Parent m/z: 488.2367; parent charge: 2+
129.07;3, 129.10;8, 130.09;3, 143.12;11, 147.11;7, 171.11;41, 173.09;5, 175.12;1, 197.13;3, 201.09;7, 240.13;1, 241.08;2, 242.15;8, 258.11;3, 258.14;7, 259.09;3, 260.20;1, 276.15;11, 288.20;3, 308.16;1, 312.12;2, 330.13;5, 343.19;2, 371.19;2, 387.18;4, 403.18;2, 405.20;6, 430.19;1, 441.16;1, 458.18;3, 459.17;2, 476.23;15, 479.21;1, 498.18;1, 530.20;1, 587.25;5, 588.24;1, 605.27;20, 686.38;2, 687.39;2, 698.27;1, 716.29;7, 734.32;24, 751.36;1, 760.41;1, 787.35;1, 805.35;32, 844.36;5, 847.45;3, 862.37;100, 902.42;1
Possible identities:
1) LGAEEAEEK 99%
Mods: none | Monoisotopic mass: 974.4557 Da | Precursor mass error: +3.3 ppm | Bond coverage: 8 of 8 | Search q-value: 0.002 | Organism: Caenorhabditis elegans | Order taken from the database: none
Marked peaks: 129.07 = internal GA, 129.10 = y1-H2O, 130.09 = y1-NH3, 143.12 = a2, 147.11 = y1, 171.11 = b2, 173.09 = internal AE-CO, 201.09 = internal AE, 241.08 = internal EE-H2O, 242.15 = b3, 258.11 = internal GAE, 258.14 = y2-H2O, 259.09 = internal EE, 276.15 = y2, 312.12 = internal AEE-H2O, 330.13 = internal AEE, 343.19 = a4, 371.19 = b4, 387.18 = y3-H2O, 403.18 = y7++, 405.20 = y3, 476.23 = y4, 605.27 = y5, 734.32 = y6, 787.35 = y7-H2O, 805.35 = y7, 844.36 = y8-H2O, 862.37 = y8

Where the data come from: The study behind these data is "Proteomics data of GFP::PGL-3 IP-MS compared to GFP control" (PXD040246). Sample species: Caenorhabditis elegans. Recorded for this sample: material: embryos; treatment: heat stress (26 °C); extract: GFP-Trap immunoprecipitation. The protease here was trypsin. Acquisition: HCD on Orbitrap Exploris 480.